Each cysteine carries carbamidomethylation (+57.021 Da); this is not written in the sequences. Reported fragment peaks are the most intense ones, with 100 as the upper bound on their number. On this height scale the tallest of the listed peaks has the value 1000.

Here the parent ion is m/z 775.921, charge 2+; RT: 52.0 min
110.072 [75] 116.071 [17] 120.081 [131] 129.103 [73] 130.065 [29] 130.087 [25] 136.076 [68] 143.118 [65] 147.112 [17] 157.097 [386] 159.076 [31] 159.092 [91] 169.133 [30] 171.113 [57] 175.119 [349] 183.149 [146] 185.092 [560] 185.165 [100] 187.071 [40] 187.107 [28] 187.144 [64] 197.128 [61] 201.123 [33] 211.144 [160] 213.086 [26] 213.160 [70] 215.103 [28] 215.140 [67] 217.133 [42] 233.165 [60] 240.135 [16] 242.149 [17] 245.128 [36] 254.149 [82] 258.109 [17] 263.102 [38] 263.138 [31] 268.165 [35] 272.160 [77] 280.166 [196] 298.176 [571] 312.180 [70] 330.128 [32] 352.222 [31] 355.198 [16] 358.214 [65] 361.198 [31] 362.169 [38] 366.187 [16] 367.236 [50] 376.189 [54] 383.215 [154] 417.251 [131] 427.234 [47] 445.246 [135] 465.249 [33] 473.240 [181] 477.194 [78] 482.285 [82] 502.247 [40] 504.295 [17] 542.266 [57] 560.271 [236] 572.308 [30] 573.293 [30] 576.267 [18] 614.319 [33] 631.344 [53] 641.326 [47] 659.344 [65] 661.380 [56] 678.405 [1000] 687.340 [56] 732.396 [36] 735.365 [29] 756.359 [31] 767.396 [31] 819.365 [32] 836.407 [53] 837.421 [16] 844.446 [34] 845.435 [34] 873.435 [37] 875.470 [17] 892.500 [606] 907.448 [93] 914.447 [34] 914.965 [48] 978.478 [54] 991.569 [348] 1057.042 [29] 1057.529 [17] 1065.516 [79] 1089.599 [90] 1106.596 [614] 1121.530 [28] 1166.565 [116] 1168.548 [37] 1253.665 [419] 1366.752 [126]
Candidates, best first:
1) SPLFDVDVPVVAHR 0.99
Calculated monoisotopic mass: 1549.8253 Da; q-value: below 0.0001; Protein's organism: Frankia alni; Precursor neutral mass: 1549.827 Da
Fragment assignments: 110.072: imm. H; 120.081: imm. F; 157.097: a2; 169.133: internal VP-CO; 175.119: y1; 183.149: internal PL-CO; 185.092: b2; 187.107: internal DV-CO; 197.128: internal VP; 211.144: internal PL; 215.103: internal DV; 263.102: internal FD; 280.166: b3-H2O; 298.176: b3; 312.180: y2; 330.128: internal DVD; 358.214: internal PLF; 362.169: internal FDV; 366.187: y3-NH3; 367.236: internal PVVA; 376.189: internal LFD; 383.215: y3; 417.251: a4; 427.234: b4-H2O; 445.246: b4; 473.240: internal PLFD; 482.285: y4; 504.295: internal PVVAH; 542.266: b5-H2O; 560.271: b5; 572.308: internal PLFDV; 631.344: a6; 641.326: b6-H2O; 659.344: b6; 661.380: y6-NH3; 678.405: y6; 687.340: internal PLFDVD; 756.359: b7-H2O; 873.435: b8; 875.470: y8-NH3; 892.500: y8; 991.569: y9; 1106.596: y10; 1253.665: y11; 1366.752: y12
Another precursor seems to contribute: GITITSAATTCIWR, 2+, precursor 775.90. Ions: 171.113: b2; 272.160: b3; 361.198: y2; 735.365: y5; 836.407: y6; 907.448: y7; 978.478: y8; 1065.516: y9; 1166.565: y10

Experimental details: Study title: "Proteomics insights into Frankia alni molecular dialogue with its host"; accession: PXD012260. The origin of the sample is Frankia alni ACN14a. Sample details: strain: ACN14a. Proteolytic enzyme: trypsin. The experiment used Q Exactive as its mass spectrometer.